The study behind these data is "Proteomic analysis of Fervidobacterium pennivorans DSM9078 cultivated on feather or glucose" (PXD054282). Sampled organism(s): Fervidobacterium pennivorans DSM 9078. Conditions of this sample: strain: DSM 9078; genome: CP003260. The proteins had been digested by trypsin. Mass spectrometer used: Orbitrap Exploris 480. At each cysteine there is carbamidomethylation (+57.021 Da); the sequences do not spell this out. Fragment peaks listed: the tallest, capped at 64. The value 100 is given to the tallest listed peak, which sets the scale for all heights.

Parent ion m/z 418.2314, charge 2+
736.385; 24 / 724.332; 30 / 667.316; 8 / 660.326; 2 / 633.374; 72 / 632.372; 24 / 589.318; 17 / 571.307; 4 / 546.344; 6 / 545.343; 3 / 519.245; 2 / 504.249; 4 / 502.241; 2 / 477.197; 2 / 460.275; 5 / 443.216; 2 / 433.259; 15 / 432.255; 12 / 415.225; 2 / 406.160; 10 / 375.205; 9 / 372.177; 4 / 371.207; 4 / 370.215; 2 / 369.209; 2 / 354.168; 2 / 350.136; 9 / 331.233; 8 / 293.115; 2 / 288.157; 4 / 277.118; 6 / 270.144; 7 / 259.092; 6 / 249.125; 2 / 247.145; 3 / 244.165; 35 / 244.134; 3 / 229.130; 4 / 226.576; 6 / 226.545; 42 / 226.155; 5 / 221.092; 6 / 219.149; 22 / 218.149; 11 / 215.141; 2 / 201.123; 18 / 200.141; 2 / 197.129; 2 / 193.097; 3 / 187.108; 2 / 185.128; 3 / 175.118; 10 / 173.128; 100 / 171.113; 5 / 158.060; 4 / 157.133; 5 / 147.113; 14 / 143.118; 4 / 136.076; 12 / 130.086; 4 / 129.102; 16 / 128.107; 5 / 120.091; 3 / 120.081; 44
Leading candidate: VFEELAK
Posterior probability: 0.99
Modified residues: none; Elemental formula: C39H62N8O12; Calculated mass: 834.4487 Da; Explained intensity: 30%; From protein: Carbohydrate ABC transporter substrate-binding protein, CUT1 family (Ferpe_1601, H9UDR7); Taxon: Fervidobacterium pennivorans; Measured neutral mass: 834.448 Da; Specificity: one end was not made by the enzyme
Fragment ions: 147.113 y1, 218.149 y2, 331.233 y3, 460.275 y4, 589.318 y5, 736.385 y6, 247.145 b2, 129.102 y1-H2O, 130.086 y1-NH3, 200.141 y2-H2O, 201.123 y2-NH3, 571.307 y5-H2O, 219.149 a2, 354.168 EEL-H2O internal, 372.177 EEL internal, 406.160 FEE internal, 519.245 FEEL internal, 120.081 F immonium